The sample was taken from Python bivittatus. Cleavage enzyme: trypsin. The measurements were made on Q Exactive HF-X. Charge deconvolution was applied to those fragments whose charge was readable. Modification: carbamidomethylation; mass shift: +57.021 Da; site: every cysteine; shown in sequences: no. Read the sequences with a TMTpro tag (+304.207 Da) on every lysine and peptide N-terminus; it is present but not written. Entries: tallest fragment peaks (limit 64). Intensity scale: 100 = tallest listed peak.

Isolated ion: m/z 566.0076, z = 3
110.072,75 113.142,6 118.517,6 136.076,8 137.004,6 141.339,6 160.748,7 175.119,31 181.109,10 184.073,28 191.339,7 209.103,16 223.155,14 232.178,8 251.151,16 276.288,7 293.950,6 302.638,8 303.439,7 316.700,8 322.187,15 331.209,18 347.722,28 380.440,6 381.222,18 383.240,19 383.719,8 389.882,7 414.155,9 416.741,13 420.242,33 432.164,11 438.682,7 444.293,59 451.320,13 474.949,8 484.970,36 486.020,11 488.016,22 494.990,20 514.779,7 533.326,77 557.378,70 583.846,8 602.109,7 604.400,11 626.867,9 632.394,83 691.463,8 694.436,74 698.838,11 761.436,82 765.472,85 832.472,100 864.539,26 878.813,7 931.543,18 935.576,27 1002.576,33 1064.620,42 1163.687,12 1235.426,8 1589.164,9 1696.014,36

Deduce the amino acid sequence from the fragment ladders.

The precursor is at m/z 566.0076, its charge is 3+, and its neutral mass is 1695.001 Da.

With water plus a proton (19.018) as the starting point, the y ladder from the C-terminus reads:
y1 175.119: +156.101 = R
y ion 331.209: +156.090 = a mass that would fit R, or G + V
y ion 444.293: +113.084 = L/I
y ion 557.378: +113.085 = L/I
y ion 694.436: +137.058 = H
y ion 765.472: +71.036 = A
y ion 864.539: +99.067 = V
y ion 935.576: +71.037 = A
y ion 1064.620: +129.044 = E
y ion 1163.687: +99.067 = V
MH+ - last y ion: 532.32 = a mass that would fit D + L/I, or E + V, after taking off the terminal +304.21

Take a proton (1.007) as the start and read the b series from the N-terminus:
b1 420.242: +419.235 = D with the terminal +304.21
b2 533.326: +113.084 = L/I
b3 632.394: +99.068 = V
b4 761.436: +129.042 = E
b5 832.472: +71.036 = A
b6 931.543: +99.071 = V
b7 1002.576: +71.033 = A

So far the sequence reads DLVEAVAHLL(156.090 Da)R, with masses in place of the unread parts. Mass does not tell L from I, so L stands for either.

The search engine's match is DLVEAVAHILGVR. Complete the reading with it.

156.090: GV, 156.090 by calculation
Peptide mass: 1695.000 Da (calculated).

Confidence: 99%
Annotated peaks: 175.119 y1 +R, 331.209 y3 +GV, 444.293 y4 +L, 557.378 y5 +I, 694.436 y6 +H, 347.722 y6++, 765.472 y7 +A, 383.240 y7++, 864.539 y8 +V, 935.576 y9 +A, 1064.620 y10 +E, 1163.687 y11 +V, 420.242 b1 +D, 533.326 b2 +L, 632.394 b3 +V, 761.436 b4 +E, 832.472 b5 +A, 931.543 b6 +V, 1002.576 b7 +A, 626.867 b9++ +HI, 604.400 a3, 1696.014 p, 181.109 int AH-CO, 209.103 int AH, 223.155 int HI-CO, 251.151 int HI, 322.187 int AHI, 110.072 imm. H